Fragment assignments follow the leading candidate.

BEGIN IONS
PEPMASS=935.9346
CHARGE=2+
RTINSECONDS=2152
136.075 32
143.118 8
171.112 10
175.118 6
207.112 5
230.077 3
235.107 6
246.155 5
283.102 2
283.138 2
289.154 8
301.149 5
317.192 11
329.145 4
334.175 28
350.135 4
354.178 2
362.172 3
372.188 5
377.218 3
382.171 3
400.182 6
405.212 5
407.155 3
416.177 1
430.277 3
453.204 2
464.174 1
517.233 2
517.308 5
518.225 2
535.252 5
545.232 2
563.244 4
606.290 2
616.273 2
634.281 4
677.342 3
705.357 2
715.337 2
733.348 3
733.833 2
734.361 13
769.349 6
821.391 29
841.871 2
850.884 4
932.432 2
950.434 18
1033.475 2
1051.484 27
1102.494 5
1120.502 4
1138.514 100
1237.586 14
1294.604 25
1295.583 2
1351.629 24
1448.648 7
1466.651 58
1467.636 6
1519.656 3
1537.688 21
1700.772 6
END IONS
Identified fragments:
136.075,imm. Y
143.118,a2
171.112,b2
175.118,y1
207.112,internal YA-CO
230.077,internal N[Deamidated]GG
235.107,internal YA
246.155,y2
301.149,internal GGVS
317.192,y3
329.145,internal N[Deamidated]GGV
334.175,b3
350.135,internal YAN[Deamidated]
377.218,a4
405.212,b4
407.155,internal YAN[Deamidated]G
430.277,y4
517.308,y5
606.290,a7
616.273,b7-H2O
634.281,b7
677.342,y6
705.357,a8
715.337,b8-H2O
733.348,b8
733.833,y15++
734.361,y7
769.349,y16++
821.391,y8
841.871,y17-H2O++
850.884,y17++
932.432,y9-H2O
950.434,y9
1033.475,y10-H2O
1051.484,y10
1120.502,y11-H2O
1138.514,y11
1237.586,y12
1294.604,y13
1351.629,y14
1448.648,y15-H2O
1466.651,y15
1537.688,y16
Proposed peptide: AVYAN[Deamidated]GGVSTESGC[Carbamidomethyl]SIAAR, firm, 99%
PTMs: deamidation on N5 and carbamidomethylation on C14
Monoisotopic mass: 1869.8527 Da
Matched intensity: 88%
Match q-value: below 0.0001
Neutral mass: 1869.855 Da
Order not shown by the fragments: A1-V2

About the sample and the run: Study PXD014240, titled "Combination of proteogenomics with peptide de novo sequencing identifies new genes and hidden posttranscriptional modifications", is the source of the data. Sample species: Sordaria macrospora. Experimental condition: strain: R19027 (wild type); genotype: wild type; genome: PRJNA391581; material: mycelium; time: 7 days; medium: BMM liquid medium; method: trypsin digestion, pH 8. The digest was prepared with trypsin.